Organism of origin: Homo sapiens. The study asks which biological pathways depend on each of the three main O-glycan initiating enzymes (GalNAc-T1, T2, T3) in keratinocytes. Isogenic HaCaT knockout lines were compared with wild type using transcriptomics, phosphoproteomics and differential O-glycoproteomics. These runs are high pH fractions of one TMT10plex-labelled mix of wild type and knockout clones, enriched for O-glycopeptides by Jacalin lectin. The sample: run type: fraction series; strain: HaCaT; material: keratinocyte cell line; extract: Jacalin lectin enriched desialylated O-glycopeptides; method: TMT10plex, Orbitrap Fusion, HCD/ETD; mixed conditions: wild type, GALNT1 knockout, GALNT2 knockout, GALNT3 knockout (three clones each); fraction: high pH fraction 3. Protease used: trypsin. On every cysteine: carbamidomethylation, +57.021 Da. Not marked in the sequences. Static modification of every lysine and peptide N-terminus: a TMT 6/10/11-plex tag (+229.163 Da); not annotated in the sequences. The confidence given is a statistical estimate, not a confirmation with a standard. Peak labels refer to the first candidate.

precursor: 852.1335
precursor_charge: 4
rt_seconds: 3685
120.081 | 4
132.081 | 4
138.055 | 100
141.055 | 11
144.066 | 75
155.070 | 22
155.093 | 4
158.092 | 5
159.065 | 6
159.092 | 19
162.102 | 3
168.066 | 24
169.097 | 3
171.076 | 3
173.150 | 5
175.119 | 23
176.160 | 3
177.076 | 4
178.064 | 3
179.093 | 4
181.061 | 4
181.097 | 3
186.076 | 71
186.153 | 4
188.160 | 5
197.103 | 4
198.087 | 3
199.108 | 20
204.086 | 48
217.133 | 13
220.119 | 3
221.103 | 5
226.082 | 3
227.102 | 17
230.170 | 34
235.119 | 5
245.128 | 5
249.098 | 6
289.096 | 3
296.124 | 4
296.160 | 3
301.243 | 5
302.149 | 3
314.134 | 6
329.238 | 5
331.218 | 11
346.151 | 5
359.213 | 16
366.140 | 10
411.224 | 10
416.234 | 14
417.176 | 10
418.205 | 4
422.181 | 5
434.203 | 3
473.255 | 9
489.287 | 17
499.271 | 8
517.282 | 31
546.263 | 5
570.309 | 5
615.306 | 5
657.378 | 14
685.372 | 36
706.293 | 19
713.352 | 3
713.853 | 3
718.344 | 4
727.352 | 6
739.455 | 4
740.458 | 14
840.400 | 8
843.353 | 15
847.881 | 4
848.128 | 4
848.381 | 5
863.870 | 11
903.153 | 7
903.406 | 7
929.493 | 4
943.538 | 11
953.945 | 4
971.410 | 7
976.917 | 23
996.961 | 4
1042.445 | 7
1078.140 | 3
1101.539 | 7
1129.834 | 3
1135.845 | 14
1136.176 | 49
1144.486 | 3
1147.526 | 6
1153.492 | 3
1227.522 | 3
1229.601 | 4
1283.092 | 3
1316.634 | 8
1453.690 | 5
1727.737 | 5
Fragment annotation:
m/z 175.119: y1
m/z 418.205: y3
m/z 546.263: y4
m/z 706.293: y5
m/z 843.353: y6
m/z 422.181: y6^2
m/z 971.410: y7
m/z 1042.445: y8
m/z 1227.522: y10
m/z 863.870: y14^2
m/z 976.917: y16^2
m/z 359.213: b1
m/z 416.234: b2
m/z 517.282: b3
m/z 685.372: b5
m/z 929.493: b7
m/z 1101.539: b9
m/z 1229.601: b10
m/z 1316.634: b11
m/z 1453.690: b12
m/z 727.352: b12^2
m/z 840.400: b14^2
m/z 996.961: b17^2
m/z 158.092: y1-NH3
m/z 1144.486: y19-NH3^2
m/z 499.271: b3-H2O
m/z 718.344: b12-H2O^2
m/z 331.218: a1
m/z 489.287: a3
m/z 657.378: a5
m/z 847.881: precursor-NH3^4
m/z 1135.845: precursor^3
m/z 296.124: int(PES-H2O)
m/z 302.149: int(PFG)
m/z 314.134: int(PES)
m/z 417.176: int(PFGD)
m/z 120.081: F immonium
m/z 159.092: W immonium
m/z 230.170: tag ion
m/z 848.128: precursor-NH3^4+i
m/z 848.381: precursor-NH3^4+2i
m/z 1136.176: precursor^3+i
Matches:
#1 EGTPAPFGDQSHPEPESWNAAQHCQQDR (high, 99%)
Mods: only the fixed ones | Molecular formula: C141[13C]4H210N43[15N]O50S | Monoisotopic mass: 3404.5068 Da | Error: -0.6 ppm | Backbone bonds with an ion: 19 of 27 | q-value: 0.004 | From protein: Extracellular matrix protein 1 (ECM1, Q16610) | Location: 128-155 | Order not shown by the fragments: P4-A5, P6-F7, G8-D9, P13-E14, P15-S17, N19-A20, Q26-D27